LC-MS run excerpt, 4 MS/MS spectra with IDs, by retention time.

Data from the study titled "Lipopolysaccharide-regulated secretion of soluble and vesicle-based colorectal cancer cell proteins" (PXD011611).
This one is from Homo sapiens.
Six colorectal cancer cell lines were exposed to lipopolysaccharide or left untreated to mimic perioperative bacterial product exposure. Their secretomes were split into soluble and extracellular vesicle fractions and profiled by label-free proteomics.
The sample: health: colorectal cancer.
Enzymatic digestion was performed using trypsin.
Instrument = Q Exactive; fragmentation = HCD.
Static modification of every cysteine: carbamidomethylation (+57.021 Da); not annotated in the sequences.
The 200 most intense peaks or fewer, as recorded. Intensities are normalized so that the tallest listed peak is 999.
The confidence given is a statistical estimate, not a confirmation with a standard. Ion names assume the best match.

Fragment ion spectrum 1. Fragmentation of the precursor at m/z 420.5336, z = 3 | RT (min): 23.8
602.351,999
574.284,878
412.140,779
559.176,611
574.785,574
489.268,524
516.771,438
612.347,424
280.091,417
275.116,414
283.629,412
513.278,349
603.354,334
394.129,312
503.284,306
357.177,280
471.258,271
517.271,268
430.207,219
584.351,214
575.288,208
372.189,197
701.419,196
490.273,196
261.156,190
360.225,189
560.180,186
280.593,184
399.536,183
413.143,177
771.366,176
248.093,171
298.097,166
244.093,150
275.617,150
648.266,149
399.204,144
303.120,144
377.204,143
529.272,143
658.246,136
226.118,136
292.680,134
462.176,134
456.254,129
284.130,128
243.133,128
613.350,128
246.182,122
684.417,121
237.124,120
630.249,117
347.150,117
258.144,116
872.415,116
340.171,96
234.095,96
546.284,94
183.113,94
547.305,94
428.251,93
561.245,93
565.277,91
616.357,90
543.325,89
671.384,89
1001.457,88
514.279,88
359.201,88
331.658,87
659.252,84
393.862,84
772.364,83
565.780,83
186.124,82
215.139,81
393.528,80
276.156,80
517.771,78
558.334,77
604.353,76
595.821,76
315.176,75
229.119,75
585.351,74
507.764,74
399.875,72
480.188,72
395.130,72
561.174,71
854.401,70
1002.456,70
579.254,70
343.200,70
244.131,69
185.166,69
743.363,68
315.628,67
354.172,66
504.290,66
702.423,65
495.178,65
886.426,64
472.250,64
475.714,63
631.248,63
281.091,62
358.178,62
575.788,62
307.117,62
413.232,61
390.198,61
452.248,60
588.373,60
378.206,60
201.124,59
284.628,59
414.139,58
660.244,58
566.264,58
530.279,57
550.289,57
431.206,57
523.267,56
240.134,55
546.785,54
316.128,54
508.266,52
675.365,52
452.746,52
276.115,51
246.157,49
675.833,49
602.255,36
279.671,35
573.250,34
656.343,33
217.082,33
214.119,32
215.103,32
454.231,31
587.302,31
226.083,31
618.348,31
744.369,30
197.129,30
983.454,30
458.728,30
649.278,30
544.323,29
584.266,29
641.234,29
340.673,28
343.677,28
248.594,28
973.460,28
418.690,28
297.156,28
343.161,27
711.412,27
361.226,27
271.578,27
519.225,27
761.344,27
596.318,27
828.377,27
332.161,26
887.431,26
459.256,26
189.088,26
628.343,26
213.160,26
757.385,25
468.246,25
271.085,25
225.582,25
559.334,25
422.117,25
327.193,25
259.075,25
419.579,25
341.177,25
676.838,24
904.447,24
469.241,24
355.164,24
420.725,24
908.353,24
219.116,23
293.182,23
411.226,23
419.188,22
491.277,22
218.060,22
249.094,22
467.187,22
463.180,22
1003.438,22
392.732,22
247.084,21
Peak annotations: 246.18: y2; 360.23: y3; 489.27: y4; 602.35: y5; 701.42: y6; 298.10: b2; 412.14: b3; 559.18: b4; 280.09: b4++; 658.25: b5; 343.20: y3-NH3; 471.26: y4-H2O; 394.13: b3-H2O; 495.18: b4-CH4SO; 271.09: b4-H2O++; 271.58: b4-NH3++; 630.25: a5; 399.20: precursor-CH4SO+++; 343.16: int. ENV; 357.18: int. LEN; 422.12: int. CNM[Oxidation]; 280.59: b4++ M+1; 358.18: int. LEN M+1; 361.23: y3 M+1; 395.13: b3-H2O M+1; 399.54: precursor-CH4SO+++ M+1; 413.14: b3 M+1; 490.27: y4 M+1; 491.28: y4 M+2; 560.18: b4 M+1; 603.35: y5 M+1; 604.35: y5 M+2; 631.25: a5 M+1; 659.25: b5 M+1; 702.42: y6 M+1
Rank 1: HCNM[Oxidation]VLENVK - 99%
PTMs: oxidation on M4 | Error: -0.7 ppm | Organism: Homo sapiens | Order not fixed by the main ion series: H1-C2, V9-K10

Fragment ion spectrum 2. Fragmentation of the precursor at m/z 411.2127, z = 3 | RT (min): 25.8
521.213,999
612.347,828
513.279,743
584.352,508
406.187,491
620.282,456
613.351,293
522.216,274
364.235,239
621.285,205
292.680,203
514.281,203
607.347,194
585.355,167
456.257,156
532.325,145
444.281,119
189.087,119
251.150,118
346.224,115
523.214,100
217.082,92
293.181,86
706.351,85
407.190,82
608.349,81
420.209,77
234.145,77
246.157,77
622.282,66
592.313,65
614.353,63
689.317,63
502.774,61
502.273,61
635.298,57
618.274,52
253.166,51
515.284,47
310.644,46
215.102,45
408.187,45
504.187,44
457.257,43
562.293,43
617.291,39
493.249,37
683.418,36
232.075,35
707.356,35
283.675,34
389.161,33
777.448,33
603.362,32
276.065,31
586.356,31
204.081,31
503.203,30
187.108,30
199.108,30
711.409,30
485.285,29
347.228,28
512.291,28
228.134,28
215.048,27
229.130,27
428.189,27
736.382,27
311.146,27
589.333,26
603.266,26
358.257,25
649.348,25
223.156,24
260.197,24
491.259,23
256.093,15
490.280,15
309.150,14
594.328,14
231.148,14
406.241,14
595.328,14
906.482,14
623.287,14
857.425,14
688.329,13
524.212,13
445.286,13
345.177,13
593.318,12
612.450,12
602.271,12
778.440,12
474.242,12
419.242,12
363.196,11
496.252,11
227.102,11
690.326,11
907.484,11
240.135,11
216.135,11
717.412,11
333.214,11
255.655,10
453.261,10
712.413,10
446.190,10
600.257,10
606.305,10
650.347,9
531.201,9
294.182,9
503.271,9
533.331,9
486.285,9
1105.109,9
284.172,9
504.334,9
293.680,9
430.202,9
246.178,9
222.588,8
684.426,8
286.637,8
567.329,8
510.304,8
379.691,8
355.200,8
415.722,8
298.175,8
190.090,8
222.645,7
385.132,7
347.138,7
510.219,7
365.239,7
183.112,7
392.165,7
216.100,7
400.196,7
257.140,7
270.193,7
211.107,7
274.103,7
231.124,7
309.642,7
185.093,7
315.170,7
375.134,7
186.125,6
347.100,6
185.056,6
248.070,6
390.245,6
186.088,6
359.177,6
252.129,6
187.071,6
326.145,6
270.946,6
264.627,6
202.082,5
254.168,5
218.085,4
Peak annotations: 246.16: y2; 406.19: y3; 521.21: y4; 620.28: y5; 310.64: y5++; 270.19: b2; 456.26: b4; 513.28: b5; 257.14: b5++; 612.35: b6; 711.41: b7; 229.13: y2-NH3; 389.16: y3-NH3; 503.20: y4-H2O; 504.19: y4-NH3; 602.27: y5-H2O; 253.17: b2-NH3; 496.25: b5-NH3; 485.29: a5; 584.35: a6; 683.42: a7; 187.07: int. AD; 187.11: int. VD-CO; 204.08: int. CA-CO; 215.10: int. VD; 232.08: int. CA; 248.07: int. DC-CO; 276.07: int. DC; 347.10: int. DCA; 375.13: int. VDC; 400.20: int. RADG; 254.17: b2-NH3 M+1; 311.15: y5++ M+1; 407.19: y3 M+1; 457.26: b4 M+1; 486.29: a5 M+1; 514.28: b5 M+1; 515.28: b5 M+2; 522.22: y4 M+1; 585.36: a6 M+1; 586.36: a6 M+2; 613.35: b6 M+1; 614.35: b6 M+2; 621.29: y5 M+1; 684.43: a7 M+1; 712.41: b7 M+1
Rank 1: IRADGVVDCAR - 99%
PTMs: only the fixed ones | Error: +1.9 ppm | Organism: Homo sapiens | Order not fixed by the main ion series: I1-R2, A3-D4, A10-R11

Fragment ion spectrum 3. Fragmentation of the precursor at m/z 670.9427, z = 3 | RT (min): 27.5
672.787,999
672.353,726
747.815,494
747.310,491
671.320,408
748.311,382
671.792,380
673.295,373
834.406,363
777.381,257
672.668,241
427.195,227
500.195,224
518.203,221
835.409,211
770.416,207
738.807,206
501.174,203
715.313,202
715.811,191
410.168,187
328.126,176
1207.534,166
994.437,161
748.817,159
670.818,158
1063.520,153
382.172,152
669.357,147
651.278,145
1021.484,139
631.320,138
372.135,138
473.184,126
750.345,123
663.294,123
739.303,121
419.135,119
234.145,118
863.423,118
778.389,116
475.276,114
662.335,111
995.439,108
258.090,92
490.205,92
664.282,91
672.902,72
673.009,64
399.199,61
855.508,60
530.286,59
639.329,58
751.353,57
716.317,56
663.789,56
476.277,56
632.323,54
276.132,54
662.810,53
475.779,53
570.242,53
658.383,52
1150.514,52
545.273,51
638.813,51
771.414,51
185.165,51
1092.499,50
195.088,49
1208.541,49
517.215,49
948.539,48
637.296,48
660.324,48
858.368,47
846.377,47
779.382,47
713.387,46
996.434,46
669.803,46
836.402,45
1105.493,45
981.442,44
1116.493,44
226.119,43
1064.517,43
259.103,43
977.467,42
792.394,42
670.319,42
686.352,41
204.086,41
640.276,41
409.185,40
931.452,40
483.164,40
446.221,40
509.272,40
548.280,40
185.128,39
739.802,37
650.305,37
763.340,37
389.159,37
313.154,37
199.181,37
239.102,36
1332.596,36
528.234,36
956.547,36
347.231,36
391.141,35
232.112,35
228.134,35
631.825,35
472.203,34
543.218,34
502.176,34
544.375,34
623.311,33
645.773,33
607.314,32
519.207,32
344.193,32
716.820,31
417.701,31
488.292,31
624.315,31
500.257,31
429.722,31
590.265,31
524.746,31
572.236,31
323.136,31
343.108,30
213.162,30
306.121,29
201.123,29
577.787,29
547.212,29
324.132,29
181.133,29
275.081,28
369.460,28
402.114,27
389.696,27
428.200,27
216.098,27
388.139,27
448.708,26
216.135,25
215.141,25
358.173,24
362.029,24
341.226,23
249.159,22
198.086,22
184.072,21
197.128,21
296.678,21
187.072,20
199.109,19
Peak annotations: 234.15: y2; 347.23: y3; 623.31: y5; 777.38: y7; 834.41: y8; 417.70: y8++; 994.44: y9; 747.31: y13++; 259.10: b3; 419.14: b4; 518.20: b5; 216.14: y2-H2O; 663.29: y6-NH3; 713.39: y7-CH4SO; 409.19: y8-NH3++; 715.31: y13-CH4SO++; 738.81: y13-NH3++; 402.11: b4-NH3; 500.20: b5-H2O; 501.17: b5-NH3; 391.14: a4; 490.21: a5; 372.14: int. PCN; 502.18: b5-NH3 M+1; 519.21: b5 M+1; 715.81: y13-CH4SO++ M+1; 716.32: y13-CH4SO++ M+2; 716.82: y13-CH4SO++ M+3; 739.30: y13-NH3++ M+1; 739.80: y13-NH3++ M+2; 747.82: y13++ M+1; 748.31: y13++ M+2; 748.82: y13++ M+3; 778.39: y7 M+1; 835.41: y8 M+1; 995.44: y9 M+1; 996.43: y9 M+2
Rank 1: SGNCVPCNQCGPGM[Oxidation]ELSK - 99%
PTMs: oxidation on M14 | Error: -0.0 ppm | Organism: Homo sapiens | Order not fixed by the main ion series: S1-N3, P6-Q9, P12-G13, M14-E15, S17-K18

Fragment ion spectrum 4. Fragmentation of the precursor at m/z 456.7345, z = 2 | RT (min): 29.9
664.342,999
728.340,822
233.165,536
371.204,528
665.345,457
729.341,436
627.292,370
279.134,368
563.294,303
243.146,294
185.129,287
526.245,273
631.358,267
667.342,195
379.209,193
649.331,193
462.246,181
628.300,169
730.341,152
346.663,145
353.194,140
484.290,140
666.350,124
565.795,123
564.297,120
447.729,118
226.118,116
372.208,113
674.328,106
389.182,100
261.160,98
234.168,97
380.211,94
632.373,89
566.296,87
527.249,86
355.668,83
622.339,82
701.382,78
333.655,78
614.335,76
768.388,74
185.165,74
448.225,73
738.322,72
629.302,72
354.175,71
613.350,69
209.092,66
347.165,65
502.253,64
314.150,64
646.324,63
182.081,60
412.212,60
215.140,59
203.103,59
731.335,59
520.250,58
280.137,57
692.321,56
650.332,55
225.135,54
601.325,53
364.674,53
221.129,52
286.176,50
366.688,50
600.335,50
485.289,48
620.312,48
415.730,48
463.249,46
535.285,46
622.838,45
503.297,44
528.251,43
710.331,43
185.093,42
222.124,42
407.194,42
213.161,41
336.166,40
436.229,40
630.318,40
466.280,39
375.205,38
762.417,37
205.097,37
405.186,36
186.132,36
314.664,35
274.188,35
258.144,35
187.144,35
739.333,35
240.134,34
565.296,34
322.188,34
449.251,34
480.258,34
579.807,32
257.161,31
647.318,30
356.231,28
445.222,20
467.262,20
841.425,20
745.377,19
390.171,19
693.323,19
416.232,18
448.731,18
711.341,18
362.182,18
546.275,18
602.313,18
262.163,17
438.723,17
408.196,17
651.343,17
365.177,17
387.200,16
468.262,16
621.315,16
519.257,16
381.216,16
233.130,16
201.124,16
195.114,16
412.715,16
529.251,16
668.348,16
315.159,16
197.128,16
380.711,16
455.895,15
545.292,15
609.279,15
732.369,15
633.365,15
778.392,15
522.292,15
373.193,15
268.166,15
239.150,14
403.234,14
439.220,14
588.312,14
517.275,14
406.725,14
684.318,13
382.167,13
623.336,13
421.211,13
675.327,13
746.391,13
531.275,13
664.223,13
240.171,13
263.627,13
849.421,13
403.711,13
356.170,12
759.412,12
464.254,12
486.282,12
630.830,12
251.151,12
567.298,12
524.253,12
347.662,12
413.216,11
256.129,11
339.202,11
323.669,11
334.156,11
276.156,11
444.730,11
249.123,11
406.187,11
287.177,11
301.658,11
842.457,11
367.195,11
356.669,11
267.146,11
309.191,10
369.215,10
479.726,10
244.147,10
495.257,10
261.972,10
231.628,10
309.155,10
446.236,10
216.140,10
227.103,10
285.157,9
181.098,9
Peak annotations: 322.19: y2; 379.21: y3; 526.25: y4; 263.63: y4++; 627.29: y5; 314.15: y5++; 728.34: y6; 364.67: y6++; 841.43: y7; 185.13: b2; 286.18: b3; 362.18: y3-NH3; 462.25: y4-CH4SO; 231.63: y4-CH4SO++; 563.29: y5-CH4SO; 609.28: y5-H2O; 664.34: y6-CH4SO; 710.33: y6-H2O; 355.67: y6-H2O++; 412.21: y7-H2O++; 268.17: b3-H2O; 369.22: b4-H2O; 447.73: precursor-H2O++; 186.13: b2 M+1; 287.18: b3 M+1; 356.17: y6-H2O++ M+1; 356.67: y6-H2O++ M+2; 365.18: y6++ M+1; 380.21: y3 M+1; 381.22: y3 M+2; 412.72: y7-H2O++ M+1; 413.22: y7-H2O++ M+2; 463.25: y4-CH4SO M+1; 464.25: y4-CH4SO M+2; 527.25: y4 M+1; 528.25: y4 M+2; 529.25: y4 M+3; 564.30: y5-CH4SO M+1; 565.30: y5-CH4SO M+2; 628.30: y5 M+1; 629.30: y5 M+2; 665.35: y6-CH4SO M+1; 666.35: y6-CH4SO M+2; 711.34: y6-H2O M+1; 729.34: y6 M+1; 730.34: y6 M+2
Rank 1: ALTTM[Oxidation]GFR - 99%
PTMs: oxidation on M5 | Error: +1.0 ppm | Organism: Homo sapiens | Order not fixed by the main ion series: F7-R8
Likely co-fragmented peptide: FLNKQPY, charge 2, m/z 455.25; its peaks: 182.08: y1; 261.16: b2; 279.13: y2; 375.21: b3; 407.19: y3; 503.30: b4; 535.29: y4; 631.36: b5; 649.33: y5; 762.42: y6